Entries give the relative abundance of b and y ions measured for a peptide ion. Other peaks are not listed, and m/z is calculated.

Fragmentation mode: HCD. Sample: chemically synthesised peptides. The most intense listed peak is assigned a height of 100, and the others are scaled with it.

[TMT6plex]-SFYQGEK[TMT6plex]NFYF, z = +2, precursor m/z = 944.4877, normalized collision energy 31
317.202 (37) [b(1)]
329.150 (5) [y(2)]
464.271 (41) [b(2)]
627.334 (34) [b(3)]
649.861 (29) [b(7)(2+)]
706.882 (78) [b(8)(2+)]
755.393 (44) [b(4)]
780.417 (100) [b(9)(2+)]
812.414 (12) [b(5)]
861.948 (85) [b(10)(2+)]
941.457 (39) [b(6)]
947.519 (34) [y(5)]
1076.561 (7) [y(6)]
1133.583 (39) [y(7)]
1261.641 (20) [y(8)]
1298.714 (2) [b(7)]
1412.757 (2) [b(8)]
1424.705 (22) [y(9)]
1571.773 (12) [y(10)]

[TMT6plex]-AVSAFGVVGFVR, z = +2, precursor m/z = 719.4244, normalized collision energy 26
175.119 (60) [y(1)]
301.207 (88) [b(1)]
400.276 (92) [b(2)]
487.308 (15) [b(3)]
558.345 (19) [b(4)]
577.346 (15) [y(5)]
705.413 (25) [b(5)]
733.436 (32) [y(7)]
861.503 (50) [b(7)]
880.504 (25) [y(8)]
951.541 (15) [y(9)]
960.572 (62) [b(8)]
1017.593 (16) [b(9)]
1038.573 (100) [y(10)]
1137.641 (77) [y(11)]
1263.730 (48) [b(11)]

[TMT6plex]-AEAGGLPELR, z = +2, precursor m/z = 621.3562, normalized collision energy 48
175.119 (75) [y(1)]
288.203 (75) [y(2)]
301.207 (30) [b(1)]
430.250 (35) [b(2)]
471.256 (4) [y(9)(2+)]
501.287 (17) [b(3)]
514.298 (16) [y(4)]
558.308 (33) [b(4)]
615.330 (100) [b(5)]
684.404 (4) [y(6)]
728.414 (35) [b(6)]
741.425 (6) [y(7)]
812.462 (17) [y(8)]
825.467 (2) [b(7)]
941.505 (6) [y(9)]
954.509 (3) [b(8)]

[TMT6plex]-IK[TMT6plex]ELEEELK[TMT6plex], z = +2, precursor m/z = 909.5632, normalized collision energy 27
343.254 (38) [b(1)]
376.276 (100) [y(1)]
489.360 (82) [y(2)]
618.402 (45) [y(3)]
665.387 (10) [b(7)(2+)]
700.512 (34) [b(2)]
721.929 (9) [b(8)(2+)]
738.440 (38) [y(8)(2+)]
747.445 (44) [y(4)]
829.555 (37) [b(3)]
876.488 (17) [y(5)]
942.639 (22) [b(4)]
989.572 (29) [y(6)]
1071.681 (22) [b(5)]
1118.614 (25) [y(7)]
1200.724 (20) [b(6)]
1329.767 (39) [b(7)]
1442.851 (25) [b(8)]
1475.872 (18) [y(8)]

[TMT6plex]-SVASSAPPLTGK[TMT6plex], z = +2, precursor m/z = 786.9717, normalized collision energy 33
317.202 (16) [b(1)]
376.276 (8) [y(1)]
416.271 (18) [b(2)]
421.271 (13) [y(6)(2+)]
433.297 (13) [y(2)]
487.308 (21) [b(3)]
534.345 (13) [y(3)]
574.340 (18) [b(4)]
647.429 (2) [y(4)]
661.372 (31) [b(5)]
732.409 (67) [b(6)]
744.482 (18) [y(5)]
829.462 (4) [b(7)]
841.534 (100) [y(6)]
912.572 (12) [y(7)]
999.604 (9) [y(8)]
1039.599 (2) [b(9)]
1086.636 (12) [y(9)]
1140.646 (4) [b(10)]
1157.673 (11) [y(10)]
1256.741 (3) [y(11)]

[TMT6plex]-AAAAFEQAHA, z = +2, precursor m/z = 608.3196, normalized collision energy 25
227.114 (76) [y(2)]
298.151 (16) [y(3)]
301.207 (7) [b(1)]
372.244 (6) [b(2)]
426.210 (8) [y(4)]
443.282 (5) [b(3)]
514.319 (11) [b(4)]
563.796 (100) [b(9)(2+)]
661.387 (13) [b(5)]
790.430 (19) [b(6)]
918.488 (26) [b(7)]
989.525 (68) [b(8)]

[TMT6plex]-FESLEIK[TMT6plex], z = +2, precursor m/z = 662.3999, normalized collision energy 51
376.276 (55) [y(1)]
377.239 (81) [b(1)]
489.360 (23) [y(2)]
506.281 (100) [b(2)]
593.313 (96) [b(3)]
618.402 (7) [y(3)]
706.397 (28) [b(4)]
818.518 (3) [y(5)]
835.440 (18) [b(5)]

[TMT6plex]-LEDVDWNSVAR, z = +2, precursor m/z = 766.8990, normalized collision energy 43
175.119 (100) [y(1)]
246.156 (11) [y(2)]
343.254 (30) [b(1)]
345.224 (10) [y(3)]
432.257 (17) [y(4)]
472.297 (30) [b(2)]
546.299 (7) [y(5)]
587.324 (85) [b(3)]
686.392 (22) [b(4)]
732.379 (87) [y(6)]
801.419 (91) [b(5)]
847.406 (6) [y(7)]
987.498 (10) [b(6)]
1061.501 (4) [y(9)]
1101.541 (5) [b(7)]
1188.573 (6) [b(8)]
1190.544 (6) [y(10)]
1358.679 (6) [b(10)]